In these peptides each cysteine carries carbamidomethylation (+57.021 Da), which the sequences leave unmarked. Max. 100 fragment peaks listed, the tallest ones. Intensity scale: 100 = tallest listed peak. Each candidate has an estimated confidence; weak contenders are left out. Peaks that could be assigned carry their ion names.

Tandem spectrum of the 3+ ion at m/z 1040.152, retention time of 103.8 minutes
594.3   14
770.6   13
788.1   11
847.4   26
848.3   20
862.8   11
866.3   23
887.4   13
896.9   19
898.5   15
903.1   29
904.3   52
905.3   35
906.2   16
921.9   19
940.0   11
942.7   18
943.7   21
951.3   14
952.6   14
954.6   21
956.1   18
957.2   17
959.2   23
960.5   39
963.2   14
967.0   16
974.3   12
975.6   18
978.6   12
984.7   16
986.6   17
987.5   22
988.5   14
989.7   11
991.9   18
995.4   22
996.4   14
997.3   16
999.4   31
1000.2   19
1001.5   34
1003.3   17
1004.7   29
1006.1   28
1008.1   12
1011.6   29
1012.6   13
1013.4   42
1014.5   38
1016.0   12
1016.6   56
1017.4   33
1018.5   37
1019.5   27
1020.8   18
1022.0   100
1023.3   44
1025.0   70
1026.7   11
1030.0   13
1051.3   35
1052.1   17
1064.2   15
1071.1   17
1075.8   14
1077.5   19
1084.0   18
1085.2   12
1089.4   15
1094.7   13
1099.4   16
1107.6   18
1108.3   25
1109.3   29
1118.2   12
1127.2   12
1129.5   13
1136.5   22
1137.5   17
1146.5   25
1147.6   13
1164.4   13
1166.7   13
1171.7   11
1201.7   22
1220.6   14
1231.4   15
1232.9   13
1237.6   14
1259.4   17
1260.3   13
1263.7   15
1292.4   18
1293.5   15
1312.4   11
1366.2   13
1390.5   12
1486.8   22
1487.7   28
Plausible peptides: unassigned
Measured neutral mass: 3117.434 Da

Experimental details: The peptides come from proteins digested with trypsin. Ions fragmented via CID. Fragment m/z values are accurate only to about 0.5.